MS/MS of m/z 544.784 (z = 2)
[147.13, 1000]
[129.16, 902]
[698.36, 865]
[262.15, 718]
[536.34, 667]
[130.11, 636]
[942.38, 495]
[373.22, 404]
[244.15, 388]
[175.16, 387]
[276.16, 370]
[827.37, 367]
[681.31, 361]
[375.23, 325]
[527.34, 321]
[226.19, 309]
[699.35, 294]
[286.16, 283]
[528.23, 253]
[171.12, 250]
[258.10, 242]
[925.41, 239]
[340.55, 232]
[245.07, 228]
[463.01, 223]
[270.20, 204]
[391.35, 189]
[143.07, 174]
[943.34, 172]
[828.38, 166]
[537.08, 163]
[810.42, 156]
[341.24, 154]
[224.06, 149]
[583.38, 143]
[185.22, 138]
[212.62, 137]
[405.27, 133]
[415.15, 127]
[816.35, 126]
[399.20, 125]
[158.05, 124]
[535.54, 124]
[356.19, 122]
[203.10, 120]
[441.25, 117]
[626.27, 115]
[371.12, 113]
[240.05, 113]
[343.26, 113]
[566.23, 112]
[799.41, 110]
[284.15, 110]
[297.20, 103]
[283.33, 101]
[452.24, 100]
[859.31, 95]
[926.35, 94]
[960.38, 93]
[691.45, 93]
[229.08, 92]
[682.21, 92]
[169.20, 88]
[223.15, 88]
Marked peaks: 147.13 -> y1 +K; 262.15 -> y2 +D; 859.31 -> y7; 960.38 -> y8 +T; 698.36 -> b6; 827.37 -> b7 +E; 942.38 -> b8 +D; 129.16 -> y1-H2O; 681.31 -> b6-NH3; 810.42 -> b7-NH3; 925.41 -> b8-NH3; 799.41 -> a7; 682.21 -> b6-NH3 iso1; 699.35 -> b6 iso1; 828.38 -> b7 iso1; 926.35 -> b8-NH3 iso1; 943.34 -> b8 iso1
Putative peptide: QTGIQK[Acetyl]EDK
Estimated probability: 0.40
Other possibilities: [Acetyl]-QTGIQKEDK (confidence 0.35)
Positional isomers that this scan does not fully resolve.
Precursor neutral mass: 1087.553 Da

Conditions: Material from Mus musculus was analysed. Analysis was carried out on Orbitrap Fusion Lumos. Fragment m/z values are accurate only to about 0.5.